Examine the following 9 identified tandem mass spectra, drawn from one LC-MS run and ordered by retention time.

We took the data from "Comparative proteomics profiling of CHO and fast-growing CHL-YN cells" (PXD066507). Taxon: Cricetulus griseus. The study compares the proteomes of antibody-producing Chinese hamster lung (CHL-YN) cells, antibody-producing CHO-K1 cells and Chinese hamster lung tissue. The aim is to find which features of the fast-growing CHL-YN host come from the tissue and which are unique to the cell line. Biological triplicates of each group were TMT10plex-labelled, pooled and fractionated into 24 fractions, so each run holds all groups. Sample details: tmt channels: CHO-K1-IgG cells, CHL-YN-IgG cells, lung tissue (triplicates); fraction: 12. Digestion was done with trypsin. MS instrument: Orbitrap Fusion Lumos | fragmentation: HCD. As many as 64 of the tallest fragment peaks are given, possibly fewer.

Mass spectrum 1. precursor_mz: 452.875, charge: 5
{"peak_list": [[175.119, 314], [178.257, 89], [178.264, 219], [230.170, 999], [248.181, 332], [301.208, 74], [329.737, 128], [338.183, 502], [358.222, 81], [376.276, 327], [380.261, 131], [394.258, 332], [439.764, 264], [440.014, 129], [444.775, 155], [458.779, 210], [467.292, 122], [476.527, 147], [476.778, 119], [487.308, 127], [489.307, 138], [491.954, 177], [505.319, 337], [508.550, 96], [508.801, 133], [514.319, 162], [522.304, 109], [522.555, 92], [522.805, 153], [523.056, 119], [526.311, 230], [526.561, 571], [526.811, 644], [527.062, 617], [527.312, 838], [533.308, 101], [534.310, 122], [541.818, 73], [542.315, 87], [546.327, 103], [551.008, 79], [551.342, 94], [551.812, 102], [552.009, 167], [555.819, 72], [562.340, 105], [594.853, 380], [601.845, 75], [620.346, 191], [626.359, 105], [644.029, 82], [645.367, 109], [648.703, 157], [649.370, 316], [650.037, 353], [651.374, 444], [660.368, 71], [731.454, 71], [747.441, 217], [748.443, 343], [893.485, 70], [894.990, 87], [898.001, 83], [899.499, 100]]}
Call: (tmt)-AK(tmt)EERPNK(tmt)DEK(tmt) (confidence 99%)
Ion assignments:
mz,ion
376.28,y1
505.32,y2
620.35,y3
489.31,y4 2+
546.33,y5 2+
594.85,y6 2+
491.95,y8 3+
301.21,b1
329.74,b2 2+
394.26,b3 2+
458.78,b4 2+
358.22,b5 3+
487.31,y2-H2O
230.17,tag ion

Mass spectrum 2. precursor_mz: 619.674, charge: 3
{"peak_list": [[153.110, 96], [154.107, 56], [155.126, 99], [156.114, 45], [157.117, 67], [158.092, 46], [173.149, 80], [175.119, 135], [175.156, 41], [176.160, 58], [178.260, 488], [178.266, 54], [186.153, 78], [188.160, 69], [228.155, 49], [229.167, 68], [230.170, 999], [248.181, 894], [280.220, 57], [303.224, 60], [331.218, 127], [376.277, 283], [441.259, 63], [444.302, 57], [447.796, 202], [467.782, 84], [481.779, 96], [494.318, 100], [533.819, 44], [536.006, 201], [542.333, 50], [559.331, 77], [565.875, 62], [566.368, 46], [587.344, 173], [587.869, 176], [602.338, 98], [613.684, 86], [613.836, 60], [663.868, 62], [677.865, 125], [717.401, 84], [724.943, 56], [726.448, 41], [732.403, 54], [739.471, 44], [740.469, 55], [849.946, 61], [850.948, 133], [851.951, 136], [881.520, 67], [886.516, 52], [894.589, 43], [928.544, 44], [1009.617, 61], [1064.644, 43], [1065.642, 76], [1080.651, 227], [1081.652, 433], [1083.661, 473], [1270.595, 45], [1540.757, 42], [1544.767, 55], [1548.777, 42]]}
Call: (tmt)-K(tmt)NC(cam)TYTQVQTR (confidence 90%)
Ion assignments:
mz,ion
175.12,y1
732.40,y6
1270.60,y10
481.78,b4 2+
613.84,b6 2+
677.87,b7 2+
158.09,y1-NH3
230.17,tag ion

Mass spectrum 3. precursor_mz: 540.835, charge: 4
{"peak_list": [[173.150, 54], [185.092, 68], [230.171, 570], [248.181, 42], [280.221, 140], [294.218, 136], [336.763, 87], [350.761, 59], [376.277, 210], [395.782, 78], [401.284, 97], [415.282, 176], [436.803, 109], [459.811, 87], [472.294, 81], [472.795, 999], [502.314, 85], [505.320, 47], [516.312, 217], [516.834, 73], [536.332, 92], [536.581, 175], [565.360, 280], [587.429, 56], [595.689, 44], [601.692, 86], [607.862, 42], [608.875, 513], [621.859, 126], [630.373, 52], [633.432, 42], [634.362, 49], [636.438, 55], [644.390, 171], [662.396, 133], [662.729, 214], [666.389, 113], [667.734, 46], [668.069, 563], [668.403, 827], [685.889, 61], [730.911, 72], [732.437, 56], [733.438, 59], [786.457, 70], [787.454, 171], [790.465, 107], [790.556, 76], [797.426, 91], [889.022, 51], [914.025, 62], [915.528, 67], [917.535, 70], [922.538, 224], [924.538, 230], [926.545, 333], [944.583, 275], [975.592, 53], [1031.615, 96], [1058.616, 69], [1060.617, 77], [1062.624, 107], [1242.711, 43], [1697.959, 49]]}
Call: (tmt)-K(tmt)LEDSPNQGK(tmt)K(tmt) (confidence 99%)
Ion assignments:
mz,ion
376.28,y1
790.56,y3
395.78,y3 2+
459.81,y4 2+
516.83,y5 2+
565.36,y6 2+
608.88,y7 2+
666.39,y8 2+
730.91,y9 2+
787.45,y10 2+
587.43,b1
294.22,b1 2+
350.76,b2 2+
415.28,b3 2+
944.58,b4
472.80,b4 2+
1031.62,b5
516.31,b5 2+
1242.71,b7
621.86,b7 2+
685.89,b8 2+
595.69,b10 3+
536.33,parent-H2O 4+
536.58,parent-NH3 4+
185.09,int(SP)
230.17,tag ion

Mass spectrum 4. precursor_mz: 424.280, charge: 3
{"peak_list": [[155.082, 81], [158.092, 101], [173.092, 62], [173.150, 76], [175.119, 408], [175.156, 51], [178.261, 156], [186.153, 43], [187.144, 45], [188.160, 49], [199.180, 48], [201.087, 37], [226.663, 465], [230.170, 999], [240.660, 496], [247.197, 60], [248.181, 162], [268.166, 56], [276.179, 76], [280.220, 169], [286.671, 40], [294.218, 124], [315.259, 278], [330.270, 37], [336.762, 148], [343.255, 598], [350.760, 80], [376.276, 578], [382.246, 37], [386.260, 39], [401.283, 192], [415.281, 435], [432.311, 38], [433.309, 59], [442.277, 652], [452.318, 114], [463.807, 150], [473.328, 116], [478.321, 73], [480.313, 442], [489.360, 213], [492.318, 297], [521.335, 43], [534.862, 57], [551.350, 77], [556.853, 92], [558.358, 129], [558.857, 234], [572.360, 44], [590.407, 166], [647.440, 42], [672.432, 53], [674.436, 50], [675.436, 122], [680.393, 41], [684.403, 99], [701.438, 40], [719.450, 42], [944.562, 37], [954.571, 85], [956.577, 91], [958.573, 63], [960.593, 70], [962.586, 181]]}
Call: (tmt)-K(tmt)LEPGLR (confidence 99%)
Ion assignments:
mz,ion
175.12,y1
442.28,y4
684.40,y6
294.22,b1 2+
350.76,b2 2+
415.28,b3 2+
463.81,b4 2+
492.32,b5 2+
158.09,y1-NH3
268.17,int(PGL)
230.17,tag ion

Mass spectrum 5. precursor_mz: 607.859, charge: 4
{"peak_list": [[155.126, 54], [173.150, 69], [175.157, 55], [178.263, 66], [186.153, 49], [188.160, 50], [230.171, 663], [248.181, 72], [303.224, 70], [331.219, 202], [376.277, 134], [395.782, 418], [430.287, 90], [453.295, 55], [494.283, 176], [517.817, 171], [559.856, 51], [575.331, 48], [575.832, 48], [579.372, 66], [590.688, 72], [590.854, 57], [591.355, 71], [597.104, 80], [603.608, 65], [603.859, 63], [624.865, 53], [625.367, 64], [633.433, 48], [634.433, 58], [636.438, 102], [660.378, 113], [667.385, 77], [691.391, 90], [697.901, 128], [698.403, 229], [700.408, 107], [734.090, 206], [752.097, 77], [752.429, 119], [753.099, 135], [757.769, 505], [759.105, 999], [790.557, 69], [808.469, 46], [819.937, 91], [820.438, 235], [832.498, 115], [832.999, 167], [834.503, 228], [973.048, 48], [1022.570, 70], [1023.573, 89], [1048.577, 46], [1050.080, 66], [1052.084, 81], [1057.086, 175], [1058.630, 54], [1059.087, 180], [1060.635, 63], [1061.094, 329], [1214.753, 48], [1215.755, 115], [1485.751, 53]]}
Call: (tmt)-TVTEYK(tmt)VDEDGK(tmt)K(tmt) (confidence 99%)
Ion assignments:
mz,ion
376.28,y1
790.56,y3
395.78,y3 2+
453.30,y4 2+
517.82,y5 2+
575.33,y6 2+
624.87,y7 2+
331.22,b1
430.29,b2
660.38,b4
590.85,b6 2+
697.90,b8 2+
819.94,b10 2+
303.22,a1
603.61,parent-NH3 4+
230.17,tag ion
575.83,y6 2+ M+1
591.36,b6 2+ M+1
603.86,parent-NH3 4+ M+1
625.37,y7 2+ M+1

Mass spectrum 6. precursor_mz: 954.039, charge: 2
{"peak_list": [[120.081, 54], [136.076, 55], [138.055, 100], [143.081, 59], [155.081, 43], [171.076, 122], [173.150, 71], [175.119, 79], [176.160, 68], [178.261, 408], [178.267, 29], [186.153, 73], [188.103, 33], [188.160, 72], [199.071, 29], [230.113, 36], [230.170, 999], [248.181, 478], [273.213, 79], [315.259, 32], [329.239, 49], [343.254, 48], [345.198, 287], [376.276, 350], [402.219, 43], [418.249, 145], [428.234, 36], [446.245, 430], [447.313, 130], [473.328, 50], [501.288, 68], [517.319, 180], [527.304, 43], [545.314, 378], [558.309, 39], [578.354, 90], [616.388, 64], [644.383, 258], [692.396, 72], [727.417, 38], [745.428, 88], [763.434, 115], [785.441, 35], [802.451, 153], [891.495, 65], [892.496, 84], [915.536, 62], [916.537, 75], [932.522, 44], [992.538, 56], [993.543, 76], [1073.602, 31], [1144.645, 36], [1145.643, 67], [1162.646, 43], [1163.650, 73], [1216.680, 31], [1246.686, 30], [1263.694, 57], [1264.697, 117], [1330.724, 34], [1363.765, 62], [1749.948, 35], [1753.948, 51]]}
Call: (tmt)-DTVVTGLTGAANMAK(tmt) (confidence 99%)
Ion assignments:
mz,ion
376.28,y1
447.31,y2
578.35,y3
692.40,y4
763.43,y5
891.50,y7
992.54,y8
1162.65,y10
1263.69,y11
345.20,b1
446.25,b2
545.31,b3
644.38,b4
745.43,b5
802.45,b6
915.54,b7
1073.60,b9
1144.65,b10
428.23,b2-H2O
527.30,b3-H2O
727.42,b5-H2O
418.25,a2
517.32,a3
616.39,a4
143.08,int(AA)
230.11,int(TGA)
230.17,tag ion

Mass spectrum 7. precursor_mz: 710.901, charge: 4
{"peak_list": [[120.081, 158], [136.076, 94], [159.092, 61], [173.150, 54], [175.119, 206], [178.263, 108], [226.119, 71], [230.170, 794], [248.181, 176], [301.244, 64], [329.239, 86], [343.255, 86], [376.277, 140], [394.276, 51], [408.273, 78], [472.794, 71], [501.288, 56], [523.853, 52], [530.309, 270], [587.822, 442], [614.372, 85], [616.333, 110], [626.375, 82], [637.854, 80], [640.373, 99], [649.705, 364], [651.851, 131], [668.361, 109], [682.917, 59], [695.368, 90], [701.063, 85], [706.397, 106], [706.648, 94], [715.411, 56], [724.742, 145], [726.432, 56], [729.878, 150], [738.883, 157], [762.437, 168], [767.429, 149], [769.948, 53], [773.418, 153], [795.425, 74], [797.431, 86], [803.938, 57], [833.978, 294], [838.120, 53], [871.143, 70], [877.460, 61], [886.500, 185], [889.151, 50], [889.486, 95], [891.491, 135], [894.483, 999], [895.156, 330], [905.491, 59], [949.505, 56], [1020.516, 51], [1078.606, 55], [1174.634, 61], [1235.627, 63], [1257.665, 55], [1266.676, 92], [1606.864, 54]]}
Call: (tmt)-VK(tmt)EEDDGASSLK(tmt)PGALFFSR (confidence 99%)
Ion assignments:
mz,ion
175.12,y1
797.43,y7
894.48,y8
626.38,y9 2+
682.92,y10 2+
726.43,y11 2+
769.95,y12 2+
833.98,y14 2+
891.49,y15 2+
838.12,y19 3+
329.24,b1
408.27,b3 2+
472.79,b4 2+
530.31,b5 2+
1174.63,b6
587.82,b6 2+
616.33,b7 2+
651.85,b8 2+
695.37,b9 2+
738.88,b10 2+
795.43,b11 2+
649.71,b12 3+
701.06,b14 3+
724.74,b15 3+
762.44,b16 3+
889.49,b19 3+
877.46,y8-NH3
729.88,b10-H2O 2+
301.24,a1
706.40,parent-H2O 4+
706.65,parent-NH3 4+
226.12,int(PGA)
120.08,imm(F)
230.17,tag ion

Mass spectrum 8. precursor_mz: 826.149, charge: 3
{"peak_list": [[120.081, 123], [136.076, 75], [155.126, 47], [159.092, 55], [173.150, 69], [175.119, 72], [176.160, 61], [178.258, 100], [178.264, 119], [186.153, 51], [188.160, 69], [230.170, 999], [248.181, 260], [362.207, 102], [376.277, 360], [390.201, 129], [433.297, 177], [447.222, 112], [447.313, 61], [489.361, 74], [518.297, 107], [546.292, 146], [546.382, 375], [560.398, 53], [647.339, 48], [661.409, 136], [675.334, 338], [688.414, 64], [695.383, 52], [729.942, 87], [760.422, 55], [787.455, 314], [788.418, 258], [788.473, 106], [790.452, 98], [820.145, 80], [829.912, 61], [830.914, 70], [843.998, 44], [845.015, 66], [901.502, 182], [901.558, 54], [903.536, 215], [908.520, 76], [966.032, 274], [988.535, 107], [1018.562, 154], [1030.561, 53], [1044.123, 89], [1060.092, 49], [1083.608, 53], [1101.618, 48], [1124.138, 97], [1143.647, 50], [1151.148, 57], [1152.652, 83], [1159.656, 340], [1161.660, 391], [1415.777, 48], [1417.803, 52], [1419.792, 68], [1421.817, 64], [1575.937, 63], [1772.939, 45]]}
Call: (tmt)-C(cam)GVEIISLK(tmt)DLEDLGK(tmt) (confidence 99%)
Ion assignments:
mz,ion
376.28,y1
433.30,y2
546.38,y3
661.41,y4
790.45,y5
903.54,y6
1018.56,y7
688.41,y8 2+
1575.94,y10
788.47,y10 2+
845.02,y11 2+
901.56,y12 2+
1044.12,y15 2+
390.20,b1
447.22,b2
546.29,b3
675.33,b4
788.42,b5
901.50,b6
988.54,b7
1101.62,b8
729.94,b9 2+
787.46,b10 2+
844.00,b11 2+
908.52,b12 2+
966.03,b13 2+
1083.61,b8-H2O
362.21,a1
518.30,a3
647.34,a4
760.42,a5
820.15,parent-H2O 3+
230.17,tag ion

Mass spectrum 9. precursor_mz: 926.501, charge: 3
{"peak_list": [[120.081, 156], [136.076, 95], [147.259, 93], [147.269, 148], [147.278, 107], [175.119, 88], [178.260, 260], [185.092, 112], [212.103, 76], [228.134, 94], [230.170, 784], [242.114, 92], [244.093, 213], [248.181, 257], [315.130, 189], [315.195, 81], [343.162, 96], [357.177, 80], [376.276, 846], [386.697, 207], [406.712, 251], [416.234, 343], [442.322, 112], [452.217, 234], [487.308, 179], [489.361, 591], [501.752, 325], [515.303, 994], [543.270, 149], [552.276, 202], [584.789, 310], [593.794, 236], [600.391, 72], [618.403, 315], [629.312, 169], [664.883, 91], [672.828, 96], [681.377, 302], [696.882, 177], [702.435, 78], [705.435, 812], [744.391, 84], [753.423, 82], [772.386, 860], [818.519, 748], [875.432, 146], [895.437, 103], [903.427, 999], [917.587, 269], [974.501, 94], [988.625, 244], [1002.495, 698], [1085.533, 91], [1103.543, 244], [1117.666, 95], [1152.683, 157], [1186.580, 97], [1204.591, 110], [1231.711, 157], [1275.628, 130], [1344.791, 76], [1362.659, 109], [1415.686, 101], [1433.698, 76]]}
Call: (tmt)-GEVPC(cam)MVTTASALNEAVLSELK(tmt) (confidence 99%)
Ion assignments:
mz,ion
376.28,y1
489.36,y2
618.40,y3
705.44,y4
818.52,y5
917.59,y6
988.63,y7
1117.67,y8
1231.71,y9
1344.79,y10
416.23,b2
515.30,b3
772.39,b5
903.43,b6
1002.50,b7
1103.54,b8
1204.59,b9
1275.63,b10
1362.66,b11
1433.70,b12
600.39,y3-H2O
1085.53,b8-H2O
1186.58,b9-H2O
1415.69,b12-H2O
487.31,a3
744.39,a5
875.43,a6
974.50,a7
228.13,int(LN)
244.09,int(NE)
315.13,int(NEA)
357.18,int(LNE)
230.17,tag ion